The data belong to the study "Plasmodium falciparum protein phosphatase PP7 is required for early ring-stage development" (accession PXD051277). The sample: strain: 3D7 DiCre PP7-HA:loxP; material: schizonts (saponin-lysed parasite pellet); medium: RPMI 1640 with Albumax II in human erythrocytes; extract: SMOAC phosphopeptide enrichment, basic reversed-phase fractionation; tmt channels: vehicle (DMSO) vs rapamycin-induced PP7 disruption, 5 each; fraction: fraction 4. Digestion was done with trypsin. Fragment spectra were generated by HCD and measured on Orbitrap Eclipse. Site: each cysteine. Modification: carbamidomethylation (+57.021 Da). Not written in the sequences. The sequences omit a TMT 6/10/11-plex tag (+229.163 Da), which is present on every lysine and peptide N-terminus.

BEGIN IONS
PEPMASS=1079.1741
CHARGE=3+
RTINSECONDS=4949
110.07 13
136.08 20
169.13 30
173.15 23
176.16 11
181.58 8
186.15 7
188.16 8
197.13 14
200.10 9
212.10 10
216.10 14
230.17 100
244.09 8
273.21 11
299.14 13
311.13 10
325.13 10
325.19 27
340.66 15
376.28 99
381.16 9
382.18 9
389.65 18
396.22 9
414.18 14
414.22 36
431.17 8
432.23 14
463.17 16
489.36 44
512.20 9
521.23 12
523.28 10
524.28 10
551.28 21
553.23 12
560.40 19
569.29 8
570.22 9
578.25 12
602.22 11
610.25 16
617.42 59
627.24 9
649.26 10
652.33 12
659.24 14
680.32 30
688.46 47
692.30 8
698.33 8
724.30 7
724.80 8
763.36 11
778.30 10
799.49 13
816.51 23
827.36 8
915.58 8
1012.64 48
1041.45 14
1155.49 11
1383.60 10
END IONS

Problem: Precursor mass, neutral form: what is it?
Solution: Neutral mass: 3234.500 Da; formula: (m/z − 1.00728) × 3.

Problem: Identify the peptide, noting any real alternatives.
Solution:
#1 S[Phospho]DHEM[Oxidation]YDNIDAGASQTYPVQAGAIK | 0.99

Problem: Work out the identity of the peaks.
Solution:
| m/z | ion |
|---|---|
| 110.07 | imm. H |
| 136.08 | imm. Y |
| 169.13 | internal PV-CO |
| 197.13 | internal PV |
| 200.10 | internal QA |
| 216.10 | internal SQ |
| 230.17 | whole tag |
| 244.09 | internal DAG |
| 325.13 | b3^2 |
| 325.19 | internal PVQ |
| 340.66 | b4-H3PO4^2 |
| 376.28 | y1 |
| 389.65 | b4^2 |
| 396.22 | internal PVQA |
| 414.18 | b5-H3PO4^2 |
| 414.22 | b2-H3PO4 |
| 463.17 | b5^2 |
| 489.36 | y2 |
| 512.20 | b2 |
| 524.28 | internal PVQAGA |
| 551.28 | b3-H3PO4 |
| 553.23 | b7-H3PO4^2 |
| 560.40 | y3 |
| 602.22 | b7^2 |
| 610.25 | b8-H3PO4^2 |
| 617.42 | y4 |
| 649.26 | b3 |
| 659.24 | b8^2 |
| 680.32 | b4-H3PO4 |
| 688.46 | y5 |
| 724.30 | b10-H3PO4^2 |
| 724.80 | b10-H3PO4^2 iso1 |
| 778.30 | b4 |
| 799.49 | y6-NH3 |
| 816.51 | y6 |
| 827.36 | b5-H3PO4 |
| 915.58 | y7 |
| 1012.64 | y8 |